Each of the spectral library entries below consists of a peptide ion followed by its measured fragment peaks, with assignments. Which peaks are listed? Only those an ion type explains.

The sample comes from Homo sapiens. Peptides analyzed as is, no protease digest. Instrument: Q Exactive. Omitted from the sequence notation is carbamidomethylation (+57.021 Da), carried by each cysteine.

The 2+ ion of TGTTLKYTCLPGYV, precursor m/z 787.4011
<peaks>
136.0757  499 imm. Y
159.0763  147 b2
281.1489  278 y2
318.1439  397 internal PGY
338.1699  59 y3
343.1628  69 b4-H2O
425.1449  47 internal YTC
435.2232  999 y4
456.2463  82 b5-H2O
548.3075  58 y5
638.3207  77 b12-H2O²⁺
747.4046  58 b7-H2O
866.4597  86 b8
1111.5752  55 a10
1139.5730  685 b10
</peaks>
Chance of being right: 0.99